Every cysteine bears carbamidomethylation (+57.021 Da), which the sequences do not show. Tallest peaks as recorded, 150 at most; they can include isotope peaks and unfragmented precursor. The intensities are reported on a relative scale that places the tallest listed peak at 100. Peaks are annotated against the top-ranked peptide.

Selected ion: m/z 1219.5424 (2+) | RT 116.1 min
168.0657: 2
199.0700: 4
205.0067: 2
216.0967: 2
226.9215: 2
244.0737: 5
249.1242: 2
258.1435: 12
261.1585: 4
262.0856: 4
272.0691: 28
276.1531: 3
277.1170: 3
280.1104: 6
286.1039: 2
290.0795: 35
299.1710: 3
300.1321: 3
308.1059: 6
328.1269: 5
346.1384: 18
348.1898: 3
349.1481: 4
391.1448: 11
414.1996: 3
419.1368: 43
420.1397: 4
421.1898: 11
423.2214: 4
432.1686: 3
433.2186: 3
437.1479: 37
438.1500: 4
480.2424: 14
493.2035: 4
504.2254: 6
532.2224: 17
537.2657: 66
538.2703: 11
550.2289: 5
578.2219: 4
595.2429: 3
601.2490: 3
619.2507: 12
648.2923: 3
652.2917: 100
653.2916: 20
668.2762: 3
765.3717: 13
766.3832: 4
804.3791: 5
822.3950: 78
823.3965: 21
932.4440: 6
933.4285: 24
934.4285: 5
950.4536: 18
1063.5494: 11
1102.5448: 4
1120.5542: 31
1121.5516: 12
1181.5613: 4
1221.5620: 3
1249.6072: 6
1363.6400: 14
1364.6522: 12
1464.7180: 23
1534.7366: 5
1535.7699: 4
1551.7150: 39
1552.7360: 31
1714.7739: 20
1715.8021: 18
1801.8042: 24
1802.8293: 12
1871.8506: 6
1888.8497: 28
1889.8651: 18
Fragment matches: 652.2917 [y6], 822.3950 [y8], 537.2657 [y5], 419.1368 [b3-18], 1551.7150 [y15], 437.1479 [b3], 290.0795 [b2], 1120.5542 [y11], 272.0691 [b2-18], 1888.8497 [y18], 933.4285 [y9-17], 1801.8042 [y17], 823.3965 [y8 iso1], 1714.7739 [y16], 653.2916 [y6 iso1], 950.4536 [y9], 1889.8651 [y18 iso1], 532.2224 [b4-18], 1363.6400 [y13], 480.2424 [y4], 765.3717 [y7], 1121.5516 [y11 iso1], 258.1435 [y2-18], 619.2507 [b5-18], 1364.6522 [y13 iso1], 421.1898 [int(CFL)], 538.2703 [y5 iso1], 1063.5494 [y10], 308.1059 [int(CF)], 932.4440 [y9-18], 280.1104 [int(CF-28)], 1249.6072 [y12], 934.4285 [y9-17 iso1], 550.2289 [b4], 804.3791 [y8-18], 420.1397 [b3-18 iso1], 438.1500 [b3 iso1], 1102.5448 [y11-18], 423.2214 [y3], 262.0856 [a2], 261.1585 [int(FL)], 276.1531 [y2], 432.1686 [int(STNE)], 277.1170 [int(FE)], 299.1710 [int(GLQ)], 348.1898 [int(FLS)], 216.0967 [int(TN)], 249.1242 [int(FE-28)]
Assignment: ECFLSSYSTNEGLQGLDGGFEK
Probability correct: 0.99
Formula: C105H156N26O39S
Precursor mass error: -1.7 ppm
Matched intensity: 81%
Bonds covered: 18 of 21
From protein: ATP8 (F8R4Z3)
Location: 31-52
Observed mass: 2437.070 Da
Order not shown by the fragments: E1-C2, S8-T9, E21-K22

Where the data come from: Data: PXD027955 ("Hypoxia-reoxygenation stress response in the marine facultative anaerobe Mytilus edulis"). The sample under study is from Mytilus edulis. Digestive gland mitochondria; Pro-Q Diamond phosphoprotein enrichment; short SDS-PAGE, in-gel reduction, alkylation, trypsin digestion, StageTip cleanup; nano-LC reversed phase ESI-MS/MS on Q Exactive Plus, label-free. The sample: material: digestive gland mitochondria; extract: phosphoprotein enrichment; treatment: normoxic control. Enzymatic digestion was performed using trypsin.